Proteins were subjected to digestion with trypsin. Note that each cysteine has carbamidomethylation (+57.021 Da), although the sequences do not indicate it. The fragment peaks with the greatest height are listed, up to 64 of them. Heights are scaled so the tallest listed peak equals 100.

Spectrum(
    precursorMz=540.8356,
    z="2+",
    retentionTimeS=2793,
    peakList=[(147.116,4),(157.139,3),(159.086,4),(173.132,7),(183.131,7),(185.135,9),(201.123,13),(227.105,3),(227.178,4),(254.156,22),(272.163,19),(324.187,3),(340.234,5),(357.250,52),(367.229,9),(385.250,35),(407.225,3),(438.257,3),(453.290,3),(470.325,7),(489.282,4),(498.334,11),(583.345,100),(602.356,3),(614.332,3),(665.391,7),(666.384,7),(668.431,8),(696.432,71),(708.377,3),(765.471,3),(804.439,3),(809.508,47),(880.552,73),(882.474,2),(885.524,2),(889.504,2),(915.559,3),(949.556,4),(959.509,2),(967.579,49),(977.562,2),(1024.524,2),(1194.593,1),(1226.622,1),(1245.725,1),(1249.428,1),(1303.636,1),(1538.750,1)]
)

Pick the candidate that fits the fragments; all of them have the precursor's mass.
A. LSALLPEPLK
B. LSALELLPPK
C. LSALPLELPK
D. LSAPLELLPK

Answer: A (LSALLPEPLK). Compare the matched b and y ions: 11 for A, 8 for B, 9 for C and 8 for D.

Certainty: confident, 99%
Fragment assignments: 147.116: y(1); 173.132: a(2); 201.123: b(2); 227.105: internal PE; 227.178: internal LL; 254.156: b(3)-H2O; 272.163: b(3); 340.234: y(3)-NH3; 357.250: y(3); 367.229: b(4)-H2O; 385.250: b(4); 498.334: b(5); 583.345: y(5); 696.432: y(6); 809.508: y(7); 880.552: y(8); 949.556: y(9)-H2O; 967.579: y(9)